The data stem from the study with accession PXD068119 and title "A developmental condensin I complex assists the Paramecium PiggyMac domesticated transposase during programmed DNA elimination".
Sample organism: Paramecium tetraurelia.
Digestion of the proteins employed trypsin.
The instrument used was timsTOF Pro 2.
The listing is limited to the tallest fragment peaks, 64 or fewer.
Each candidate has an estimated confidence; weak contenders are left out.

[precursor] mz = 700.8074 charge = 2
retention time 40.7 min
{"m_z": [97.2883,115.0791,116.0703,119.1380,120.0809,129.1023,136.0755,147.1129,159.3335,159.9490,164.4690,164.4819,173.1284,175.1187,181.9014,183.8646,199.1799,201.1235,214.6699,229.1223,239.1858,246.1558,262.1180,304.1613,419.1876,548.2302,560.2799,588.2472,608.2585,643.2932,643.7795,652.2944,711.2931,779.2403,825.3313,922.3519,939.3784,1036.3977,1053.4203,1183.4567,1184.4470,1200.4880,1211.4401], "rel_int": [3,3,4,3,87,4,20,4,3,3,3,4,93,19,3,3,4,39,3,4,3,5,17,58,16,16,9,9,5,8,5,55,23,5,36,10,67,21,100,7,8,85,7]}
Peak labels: 175.12 [y(1)]; 304.16 [y(2)]; 419.19 [y(3)]; 548.23 [y(4)]; 711.29 [y(5)]; 825.33 [y(6)]; 939.38 [y(7)]; 1053.42 [y(8)]; 1200.49 [y(9)]; 201.12 [b(2)]; 922.35 [y(7)-NH3]; 1036.40 [y(8)-NH3]; 1183.46 [y(9)-NH3]; 173.13 [a(2)]; 262.12 [internal-FN]; 120.08 [immonium F]; 136.08 [immonium Y]
Proposed peptide: SLFNNNYEDER - secure
Mods: none | Monoisotopic mass: 1399.6004 Da | Cleavages seen: 9 of 10 | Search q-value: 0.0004 | Precursor neutral mass: 1399.600 Da